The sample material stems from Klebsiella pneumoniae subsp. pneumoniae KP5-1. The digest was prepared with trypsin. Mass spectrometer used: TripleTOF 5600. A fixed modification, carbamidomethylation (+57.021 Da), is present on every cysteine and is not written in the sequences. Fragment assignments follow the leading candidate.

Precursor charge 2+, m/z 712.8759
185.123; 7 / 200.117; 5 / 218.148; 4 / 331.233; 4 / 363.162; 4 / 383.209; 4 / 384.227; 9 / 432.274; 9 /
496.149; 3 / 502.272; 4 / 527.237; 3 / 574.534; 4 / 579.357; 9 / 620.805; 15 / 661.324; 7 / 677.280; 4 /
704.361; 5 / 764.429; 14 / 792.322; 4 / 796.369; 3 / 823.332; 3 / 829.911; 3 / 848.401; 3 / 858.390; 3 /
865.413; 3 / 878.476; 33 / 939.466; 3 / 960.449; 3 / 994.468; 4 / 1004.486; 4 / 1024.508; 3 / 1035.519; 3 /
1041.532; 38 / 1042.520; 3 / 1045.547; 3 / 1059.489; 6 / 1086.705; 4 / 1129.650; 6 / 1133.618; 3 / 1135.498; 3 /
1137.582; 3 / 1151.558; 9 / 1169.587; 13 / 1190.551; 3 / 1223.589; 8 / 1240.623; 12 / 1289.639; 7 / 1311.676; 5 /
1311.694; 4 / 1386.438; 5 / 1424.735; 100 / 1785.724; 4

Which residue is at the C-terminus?
Lysine (K).

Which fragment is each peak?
[(185.123, "b2"), (218.148, "y2"), (331.233, "y3"), (363.162, "internal AQY"), (384.227, "b4"), (432.274, "y4"), (579.357, "y5"), (620.805, "y11²⁺"), (661.324, "b6"), (704.361, "prec-NH3²⁺"), (764.429, "y7"), (878.476, "y8"), (1024.508, "y9-NH3"), (1041.532, "y9"), (1042.520, "y9 isotope"), (1151.558, "y10-H2O"), (1169.587, "y10"), (1190.551, "b11-NH3"), (1223.589, "y11-NH3"), (1240.623, "y11"), (1311.676, "y12"), (1424.735, "prec")]

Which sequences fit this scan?
LAAQYNGQFTLAK (0.99)